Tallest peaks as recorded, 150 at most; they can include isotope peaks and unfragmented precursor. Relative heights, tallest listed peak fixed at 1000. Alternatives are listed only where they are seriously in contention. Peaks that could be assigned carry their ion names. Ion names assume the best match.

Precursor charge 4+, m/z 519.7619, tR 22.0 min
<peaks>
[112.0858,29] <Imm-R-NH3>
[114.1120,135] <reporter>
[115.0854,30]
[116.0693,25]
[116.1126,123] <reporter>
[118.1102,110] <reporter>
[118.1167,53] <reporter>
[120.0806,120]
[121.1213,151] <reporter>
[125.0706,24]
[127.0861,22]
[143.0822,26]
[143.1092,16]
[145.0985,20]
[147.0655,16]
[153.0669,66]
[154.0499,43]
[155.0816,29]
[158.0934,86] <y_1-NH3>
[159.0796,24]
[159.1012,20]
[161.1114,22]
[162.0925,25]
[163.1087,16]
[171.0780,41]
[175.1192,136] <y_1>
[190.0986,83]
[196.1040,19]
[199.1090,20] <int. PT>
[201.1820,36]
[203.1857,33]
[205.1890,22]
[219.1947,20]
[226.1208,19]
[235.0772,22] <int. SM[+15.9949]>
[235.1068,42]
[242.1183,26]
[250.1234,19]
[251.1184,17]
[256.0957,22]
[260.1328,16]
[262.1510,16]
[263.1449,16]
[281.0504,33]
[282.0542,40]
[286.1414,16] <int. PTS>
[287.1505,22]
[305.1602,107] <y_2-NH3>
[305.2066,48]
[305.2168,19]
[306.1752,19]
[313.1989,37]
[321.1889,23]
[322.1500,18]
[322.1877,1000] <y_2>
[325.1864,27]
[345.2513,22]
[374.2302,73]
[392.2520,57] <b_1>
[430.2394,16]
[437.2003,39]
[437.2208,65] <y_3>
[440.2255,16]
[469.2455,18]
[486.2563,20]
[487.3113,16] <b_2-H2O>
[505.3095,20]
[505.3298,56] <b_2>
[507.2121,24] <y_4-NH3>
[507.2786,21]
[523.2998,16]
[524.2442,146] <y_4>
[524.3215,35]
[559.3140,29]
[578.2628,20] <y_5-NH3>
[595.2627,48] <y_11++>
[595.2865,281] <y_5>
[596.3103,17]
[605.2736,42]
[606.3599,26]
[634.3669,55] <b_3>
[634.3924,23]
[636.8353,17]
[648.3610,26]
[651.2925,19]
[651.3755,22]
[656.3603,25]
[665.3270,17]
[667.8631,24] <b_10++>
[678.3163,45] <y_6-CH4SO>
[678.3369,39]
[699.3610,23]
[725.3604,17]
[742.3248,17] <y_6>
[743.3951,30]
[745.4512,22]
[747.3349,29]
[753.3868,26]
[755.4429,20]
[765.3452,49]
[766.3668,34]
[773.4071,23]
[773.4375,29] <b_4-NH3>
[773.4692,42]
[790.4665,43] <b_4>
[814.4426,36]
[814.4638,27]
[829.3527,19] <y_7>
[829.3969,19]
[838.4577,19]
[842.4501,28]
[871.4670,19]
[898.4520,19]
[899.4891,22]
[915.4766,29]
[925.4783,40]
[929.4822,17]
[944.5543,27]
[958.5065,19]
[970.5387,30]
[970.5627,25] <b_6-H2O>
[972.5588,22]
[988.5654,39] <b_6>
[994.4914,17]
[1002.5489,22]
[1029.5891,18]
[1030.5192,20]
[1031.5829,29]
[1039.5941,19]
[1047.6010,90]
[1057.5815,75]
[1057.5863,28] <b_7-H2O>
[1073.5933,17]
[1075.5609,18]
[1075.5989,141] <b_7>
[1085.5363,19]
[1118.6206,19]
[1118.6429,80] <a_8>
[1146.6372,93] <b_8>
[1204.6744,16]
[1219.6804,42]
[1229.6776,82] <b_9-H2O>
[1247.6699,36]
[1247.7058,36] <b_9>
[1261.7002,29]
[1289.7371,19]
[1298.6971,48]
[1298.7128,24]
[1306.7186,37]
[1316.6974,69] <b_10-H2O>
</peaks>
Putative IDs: {"[+304.2054]-SLERPTSATSM[+15.9949]ASDFR": 0.99}
Modifications: an iTRAQ 8-plex tag on the N-terminus and oxidation on M11 | Elemental formula: C79[13C]7H142N25[15N]O31S | Precursor error: -3.6 ppm | Matched intensity: 53% | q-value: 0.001 | Source protein: Sorbin and SH3 domain containing 2 (SORBS2, A0ABI7X4B2) | Position in protein: 642-657 | Species: Felis catus | Residues whose order the peaks leave open: none

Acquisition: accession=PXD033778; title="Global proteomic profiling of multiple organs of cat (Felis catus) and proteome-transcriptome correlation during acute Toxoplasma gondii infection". The sample under study is from Felis catus. Experimental condition: time: 7 days post-infection. Enzymatic digestion was performed using trypsin. Data acquired on TripleTOF 5600.